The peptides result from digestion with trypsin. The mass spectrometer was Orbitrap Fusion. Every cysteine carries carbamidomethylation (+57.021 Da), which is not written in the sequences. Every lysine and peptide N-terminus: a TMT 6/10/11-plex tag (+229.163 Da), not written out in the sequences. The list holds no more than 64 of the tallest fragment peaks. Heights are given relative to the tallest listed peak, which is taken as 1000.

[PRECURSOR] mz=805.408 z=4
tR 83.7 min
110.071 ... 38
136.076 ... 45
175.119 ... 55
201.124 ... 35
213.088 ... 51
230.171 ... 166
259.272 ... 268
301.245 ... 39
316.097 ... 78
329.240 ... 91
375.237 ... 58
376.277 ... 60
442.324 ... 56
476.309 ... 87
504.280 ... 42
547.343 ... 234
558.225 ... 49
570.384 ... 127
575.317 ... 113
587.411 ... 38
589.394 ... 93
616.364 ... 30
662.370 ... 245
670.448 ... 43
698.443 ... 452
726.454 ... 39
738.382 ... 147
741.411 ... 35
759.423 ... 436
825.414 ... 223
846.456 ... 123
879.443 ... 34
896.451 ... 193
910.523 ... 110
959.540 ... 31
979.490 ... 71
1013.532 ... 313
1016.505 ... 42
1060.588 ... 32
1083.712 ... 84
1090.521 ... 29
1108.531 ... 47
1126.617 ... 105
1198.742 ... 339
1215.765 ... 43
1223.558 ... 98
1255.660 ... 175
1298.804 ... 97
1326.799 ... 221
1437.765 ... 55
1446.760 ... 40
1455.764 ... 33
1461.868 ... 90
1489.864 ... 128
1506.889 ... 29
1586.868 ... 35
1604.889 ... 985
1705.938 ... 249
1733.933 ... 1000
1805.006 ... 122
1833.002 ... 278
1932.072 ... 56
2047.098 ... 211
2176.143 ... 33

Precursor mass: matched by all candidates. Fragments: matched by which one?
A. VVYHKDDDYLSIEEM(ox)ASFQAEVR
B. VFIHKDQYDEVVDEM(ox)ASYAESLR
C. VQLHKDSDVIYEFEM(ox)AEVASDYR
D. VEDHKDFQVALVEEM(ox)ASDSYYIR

B

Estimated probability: 99%
Annotation: 110.07 -> immonium H | 136.08 -> immonium Y | 175.12 -> y1 | 201.12 -> int. SL | 230.17 -> whole tag | 301.25 -> a1 | 329.24 -> b1 | 375.24 -> y3 | 476.31 -> b2 | 504.28 -> y4 | 575.32 -> y5 | 589.39 -> b3 | 726.45 -> b4 | 738.38 -> y6 | 825.41 -> y7 | 896.45 -> y8 | 979.49 -> y9-64 | 1083.71 -> b5 | 1108.53 -> y10-64 | 1198.74 -> b6 | 1223.56 -> y11-64 | 1298.80 -> a7 | 1326.80 -> b7 | 1461.87 -> a8 | 1489.86 -> b8 | 1586.87 -> b9-18 | 1604.89 -> b9 | 1705.94 -> a10 | 1733.93 -> b10 | 1805.01 -> a11 | 1833.00 -> b11 | 1932.07 -> b12 | 2047.10 -> b13 | 2176.14 -> b14